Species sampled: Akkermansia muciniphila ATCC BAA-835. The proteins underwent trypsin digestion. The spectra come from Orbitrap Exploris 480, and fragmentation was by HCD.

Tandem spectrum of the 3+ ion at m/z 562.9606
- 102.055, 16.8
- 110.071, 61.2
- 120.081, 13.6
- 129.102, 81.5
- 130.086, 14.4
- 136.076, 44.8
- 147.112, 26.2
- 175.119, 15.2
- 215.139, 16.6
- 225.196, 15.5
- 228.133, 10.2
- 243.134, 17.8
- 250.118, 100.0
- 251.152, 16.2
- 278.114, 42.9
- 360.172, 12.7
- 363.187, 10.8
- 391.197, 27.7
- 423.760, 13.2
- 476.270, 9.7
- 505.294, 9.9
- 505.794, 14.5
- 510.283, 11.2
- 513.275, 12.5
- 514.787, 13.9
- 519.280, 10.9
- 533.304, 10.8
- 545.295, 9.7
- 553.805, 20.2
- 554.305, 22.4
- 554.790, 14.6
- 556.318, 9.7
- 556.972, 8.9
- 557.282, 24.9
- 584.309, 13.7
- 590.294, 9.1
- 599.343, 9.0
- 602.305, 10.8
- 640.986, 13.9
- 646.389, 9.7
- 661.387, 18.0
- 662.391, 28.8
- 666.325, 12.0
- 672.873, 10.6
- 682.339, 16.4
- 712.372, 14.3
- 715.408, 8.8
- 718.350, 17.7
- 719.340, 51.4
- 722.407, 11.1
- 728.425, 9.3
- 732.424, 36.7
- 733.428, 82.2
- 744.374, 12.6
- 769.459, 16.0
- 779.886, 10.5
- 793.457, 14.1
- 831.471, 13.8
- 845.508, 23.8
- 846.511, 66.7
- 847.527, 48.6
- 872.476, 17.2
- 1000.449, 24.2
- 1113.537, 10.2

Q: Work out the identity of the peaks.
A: 102.055: imm(E), 110.071: imm(H), 120.081: b(3)-H2O²⁺, 129.102: y(1)-H2O, 130.086: y(1)-NH3, 147.112: y(1), 228.133: internal-AGV, 360.172: y(7)²⁺, 363.187: y(3), 533.304: b(11)²⁺, 556.318: b(6)-H2O, 590.294: b(12)-NH3²⁺, 666.325: y(13)²⁺, 719.340: y(7), 744.374: y(15)²⁺, 779.886: y(16)²⁺, 831.471: b(9), 1000.449: y(10), 1113.537: y(11)

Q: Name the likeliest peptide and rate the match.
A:
1. KAGVAFIGSHPMAGSEK (confidence 99%)
Likely also present: NYLAGKLTDK [z=2] - 278.114: b(2), 391.197: b(3), 476.270: y(4), 661.387: y(6), 732.424: y(7), 845.508: y(8)